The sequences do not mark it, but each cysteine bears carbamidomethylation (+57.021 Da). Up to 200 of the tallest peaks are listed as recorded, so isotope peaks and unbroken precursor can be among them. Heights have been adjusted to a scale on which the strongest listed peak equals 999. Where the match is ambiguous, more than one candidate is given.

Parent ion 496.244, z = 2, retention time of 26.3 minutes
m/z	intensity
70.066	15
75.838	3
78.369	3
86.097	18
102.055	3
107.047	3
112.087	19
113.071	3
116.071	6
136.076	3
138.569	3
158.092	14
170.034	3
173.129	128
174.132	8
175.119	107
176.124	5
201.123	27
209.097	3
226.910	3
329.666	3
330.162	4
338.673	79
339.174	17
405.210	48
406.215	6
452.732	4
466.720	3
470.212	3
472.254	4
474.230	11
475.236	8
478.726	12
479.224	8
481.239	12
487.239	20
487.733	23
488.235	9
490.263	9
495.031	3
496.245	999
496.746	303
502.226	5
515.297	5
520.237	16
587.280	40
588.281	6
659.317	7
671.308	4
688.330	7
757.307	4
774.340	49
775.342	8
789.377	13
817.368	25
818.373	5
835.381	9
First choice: SIDRDTER (confidence 99%)
Formula: C38H66N14O17 | Intensity explained: 94% | Cleavages seen: 7 of 7 | Organism: Staphylococcus aureus | Neutral mass: 990.473 Da
Ion assignments: L/I immonium at 86.097; E immonium at 102.055; R-17 immonium at 112.087; y1-17 at 158.092; a2 at 173.129; a2 isotope at 174.132; y1 at 175.119; y1 isotope at 176.124; b2 at 201.123; y5-18^2+ at 329.666; y5-17^2+ at 330.162; y5^2+ at 338.673; y5^2+ isotope at 339.174; y3 at 405.210; y3 isotope at 406.215; y7^2+ at 452.732; b4 at 472.254; p-18^2+ at 487.239; p-17^2+ at 487.733; p-17^2+ isotope at 488.235; p^2+ at 496.245; p^2+ isotope at 496.746; y4-18 at 502.226; y4 at 520.237; b5 at 587.280; b5 isotope at 588.281; y5-17 at 659.317; b6-17 at 671.308; b6 at 688.330; y6-17 at 774.340; y6-17 isotope at 775.342; a7 at 789.377; b7 at 817.368; b7 isotope at 818.373

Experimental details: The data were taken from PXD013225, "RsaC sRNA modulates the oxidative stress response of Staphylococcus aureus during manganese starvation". The sample was sourced from Staphylococcus aureus. Conditions of this sample: material: cytoplasmic proteins; method: label-free nanoLC-MS/MS. Proteolytic enzyme: trypsin.